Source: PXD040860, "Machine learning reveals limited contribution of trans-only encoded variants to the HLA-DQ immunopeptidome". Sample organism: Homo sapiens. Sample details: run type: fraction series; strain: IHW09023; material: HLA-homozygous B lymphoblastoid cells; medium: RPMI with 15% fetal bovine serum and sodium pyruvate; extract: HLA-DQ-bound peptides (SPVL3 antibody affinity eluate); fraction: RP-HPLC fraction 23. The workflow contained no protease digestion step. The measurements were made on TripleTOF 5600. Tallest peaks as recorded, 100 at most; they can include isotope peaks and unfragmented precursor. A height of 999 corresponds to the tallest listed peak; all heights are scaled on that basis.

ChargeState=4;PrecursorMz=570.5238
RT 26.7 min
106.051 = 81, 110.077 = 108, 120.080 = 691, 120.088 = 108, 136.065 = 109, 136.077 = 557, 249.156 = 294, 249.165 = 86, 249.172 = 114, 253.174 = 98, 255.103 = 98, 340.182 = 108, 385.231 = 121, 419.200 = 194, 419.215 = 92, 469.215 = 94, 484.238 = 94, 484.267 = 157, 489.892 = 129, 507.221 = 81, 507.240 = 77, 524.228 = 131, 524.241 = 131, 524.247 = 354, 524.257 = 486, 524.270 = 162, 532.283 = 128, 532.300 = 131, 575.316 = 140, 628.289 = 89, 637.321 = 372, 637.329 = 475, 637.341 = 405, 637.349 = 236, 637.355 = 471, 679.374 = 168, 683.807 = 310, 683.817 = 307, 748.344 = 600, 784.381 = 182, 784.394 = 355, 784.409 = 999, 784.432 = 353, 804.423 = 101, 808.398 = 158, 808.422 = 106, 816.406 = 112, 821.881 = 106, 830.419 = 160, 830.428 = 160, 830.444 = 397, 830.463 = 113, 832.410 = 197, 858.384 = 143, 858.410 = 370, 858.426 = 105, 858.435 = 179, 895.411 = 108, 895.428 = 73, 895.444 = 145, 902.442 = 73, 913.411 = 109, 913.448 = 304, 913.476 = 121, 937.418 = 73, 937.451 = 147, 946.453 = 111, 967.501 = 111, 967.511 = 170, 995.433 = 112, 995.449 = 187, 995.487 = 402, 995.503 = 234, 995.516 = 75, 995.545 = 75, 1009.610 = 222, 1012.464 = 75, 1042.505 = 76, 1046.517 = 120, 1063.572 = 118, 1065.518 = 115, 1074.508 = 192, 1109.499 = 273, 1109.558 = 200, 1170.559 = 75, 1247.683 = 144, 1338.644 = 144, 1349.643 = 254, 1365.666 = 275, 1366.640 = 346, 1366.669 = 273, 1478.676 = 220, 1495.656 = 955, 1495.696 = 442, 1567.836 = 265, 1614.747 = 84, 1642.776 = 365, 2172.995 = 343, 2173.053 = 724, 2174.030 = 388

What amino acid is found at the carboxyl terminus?
S, that is, serine.

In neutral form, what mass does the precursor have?
It is 2278.066 Da, since (m/z − 1.00728) × 4 gives that value.

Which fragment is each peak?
{"106.051": "y(1)", "524.247": "y(4)", "637.329": "y(5)", "784.394": "y(6)", "913.448": "y(7)", "1042.505": "y(8)", "1170.559": "y(9)", "858.410": "b(6)", "995.487": "b(7)", "1109.499": "b(8)", "1366.640": "b(10)", "683.817": "b(10)^2+", "1495.656": "b(11)", "748.344": "b(11)^2+", "1642.776": "b(12)", "821.881": "b(12)^2+", "2174.030": "b(16)", "507.221": "y(4)-NH3", "895.428": "y(7)-H2O", "1349.643": "b(10)-NH3", "1478.676": "b(11)-NH3", "249.156": "a(2)", "830.428": "a(6)", "967.501": "a(7)", "1338.644": "a(10)", "1614.747": "a(12)", "532.300": "int(LRFD)", "120.080": "immonium F", "136.077": "immonium Y"}

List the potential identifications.
YLDRYFHNQEEFLRFDS, 99%

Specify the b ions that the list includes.
b6, b7, b8, b10, b11, b12 and b16.

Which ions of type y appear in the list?
y1, y4, y5, y6, y7, y8 and y9.